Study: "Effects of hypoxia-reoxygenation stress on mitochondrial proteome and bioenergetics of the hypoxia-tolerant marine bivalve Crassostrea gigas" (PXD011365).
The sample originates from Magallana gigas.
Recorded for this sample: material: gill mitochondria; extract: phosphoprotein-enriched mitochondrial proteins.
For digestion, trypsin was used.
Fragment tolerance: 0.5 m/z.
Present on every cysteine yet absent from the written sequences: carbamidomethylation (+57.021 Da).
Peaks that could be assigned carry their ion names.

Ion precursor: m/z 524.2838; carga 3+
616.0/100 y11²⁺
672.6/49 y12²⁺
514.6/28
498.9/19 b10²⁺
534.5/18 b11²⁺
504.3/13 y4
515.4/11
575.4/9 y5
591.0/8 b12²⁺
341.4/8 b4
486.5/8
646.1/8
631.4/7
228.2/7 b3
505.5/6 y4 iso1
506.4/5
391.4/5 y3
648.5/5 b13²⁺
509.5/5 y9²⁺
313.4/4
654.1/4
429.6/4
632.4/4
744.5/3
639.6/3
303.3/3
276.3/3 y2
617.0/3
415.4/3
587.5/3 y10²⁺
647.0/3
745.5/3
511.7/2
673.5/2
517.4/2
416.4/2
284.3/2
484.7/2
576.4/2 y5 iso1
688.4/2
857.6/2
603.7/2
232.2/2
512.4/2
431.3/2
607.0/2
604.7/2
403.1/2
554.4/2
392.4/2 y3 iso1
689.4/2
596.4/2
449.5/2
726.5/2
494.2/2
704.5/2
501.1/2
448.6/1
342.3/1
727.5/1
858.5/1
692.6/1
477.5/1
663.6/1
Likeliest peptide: GGILGRPMDVAIDTR
Match confidence: 0.99
PTMs: none; Molecular formula: C66H115N21O21S; Monoisotopic mass: 1569.8297 Da; Intensity explained: 63%; Bonds covered: 8 of 14; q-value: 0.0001; Residues the ladder does not order: G1-I3, P7-V10, T14-R15